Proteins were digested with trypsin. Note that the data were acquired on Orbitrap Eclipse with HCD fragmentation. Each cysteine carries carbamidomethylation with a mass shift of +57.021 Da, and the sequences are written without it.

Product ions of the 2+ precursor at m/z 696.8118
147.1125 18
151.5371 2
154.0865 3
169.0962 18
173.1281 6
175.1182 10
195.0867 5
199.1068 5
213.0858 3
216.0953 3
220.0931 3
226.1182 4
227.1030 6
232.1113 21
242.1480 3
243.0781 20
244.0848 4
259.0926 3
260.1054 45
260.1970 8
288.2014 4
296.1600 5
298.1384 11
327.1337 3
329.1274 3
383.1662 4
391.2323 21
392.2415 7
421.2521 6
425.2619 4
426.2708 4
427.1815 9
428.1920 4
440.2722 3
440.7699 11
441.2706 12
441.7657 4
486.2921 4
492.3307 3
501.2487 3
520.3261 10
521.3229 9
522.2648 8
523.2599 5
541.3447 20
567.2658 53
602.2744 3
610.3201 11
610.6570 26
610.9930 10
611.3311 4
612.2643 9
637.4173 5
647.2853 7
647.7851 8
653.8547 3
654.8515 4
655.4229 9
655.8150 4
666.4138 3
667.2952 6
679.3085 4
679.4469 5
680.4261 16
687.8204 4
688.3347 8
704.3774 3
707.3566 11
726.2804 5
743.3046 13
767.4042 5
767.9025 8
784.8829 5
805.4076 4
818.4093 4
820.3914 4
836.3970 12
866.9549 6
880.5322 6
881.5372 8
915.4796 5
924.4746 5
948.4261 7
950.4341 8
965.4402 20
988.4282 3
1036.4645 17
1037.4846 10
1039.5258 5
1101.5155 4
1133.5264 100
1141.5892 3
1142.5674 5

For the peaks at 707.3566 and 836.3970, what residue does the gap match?
Gap of 129.0404 observed, consistent with residue mass 129.0426 for glutamate (E).

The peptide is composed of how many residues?
It has 12 residues.

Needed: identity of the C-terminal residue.
K = lysine.

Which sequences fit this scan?
VCPAEEGQMPFK
Probability correct: 0.99

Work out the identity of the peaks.
1133.5264 -> y10, 567.2658 -> y10^2, 260.1054 -> b2, 232.1113 -> a2, 391.2323 -> y3, 965.4402 -> y8, 169.0962 -> internal PA, 147.1125 -> y1, 1036.4645 -> y9, 743.3046 -> b7, 836.3970 -> y7, 298.1384 -> internal PAE, 707.3566 -> y6, 427.1815 -> internal PAEE, 612.2643 -> internal PAEEGQ, 647.7851 -> y11^2 M+1, 522.2648 -> y4, 948.4261 -> y8-NH3, 647.2853 -> y11^2, 687.8204 -> precursor-H2O^2, 428.1920 -> b4, 329.1274 -> internal CPA, 259.0926 -> internal EE

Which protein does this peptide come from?
Rho guanine nucleotide exchange factor 12 (H671_4g13247, A0A061I7K2), residues 1304 to 1315 (shared; other genes: 1).

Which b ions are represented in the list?
b2, b4 and b7.

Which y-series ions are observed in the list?
y1, y3, y4, y6, y7, y8, y9, y10 and y11.